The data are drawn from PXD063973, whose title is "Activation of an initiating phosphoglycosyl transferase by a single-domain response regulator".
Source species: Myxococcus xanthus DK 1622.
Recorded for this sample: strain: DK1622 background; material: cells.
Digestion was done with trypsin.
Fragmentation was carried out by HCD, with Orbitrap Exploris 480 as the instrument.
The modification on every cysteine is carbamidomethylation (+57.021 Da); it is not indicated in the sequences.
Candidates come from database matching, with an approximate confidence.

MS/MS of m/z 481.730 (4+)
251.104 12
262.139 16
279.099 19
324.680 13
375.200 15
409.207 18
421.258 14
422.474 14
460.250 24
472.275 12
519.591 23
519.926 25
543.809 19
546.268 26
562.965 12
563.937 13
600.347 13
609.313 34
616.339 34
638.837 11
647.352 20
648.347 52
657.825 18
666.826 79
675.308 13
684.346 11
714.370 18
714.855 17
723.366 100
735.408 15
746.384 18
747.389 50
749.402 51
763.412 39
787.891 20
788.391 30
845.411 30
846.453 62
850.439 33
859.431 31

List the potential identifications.
AYDELDTEKALEHFDK (very strong)

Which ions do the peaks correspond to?
251.104 int(YD-CO), 262.139 y2, 279.099 int(YD), 409.207 y3, 546.268 y4, 563.937 y14+++, 609.313 y10++, 657.825 y11-H2O++, 666.826 y11++, 675.308 y5, 714.370 y12-H2O++, 714.855 y12-NH3++, 723.366 y12++, 787.891 y13++, 788.391 y6, 845.411 y14++, 859.431 y7
Probable second peptide in the scan: LSFGVGVER [z=2] - 460.250 y4, 616.339 y6, 763.412 y7, 850.439 y8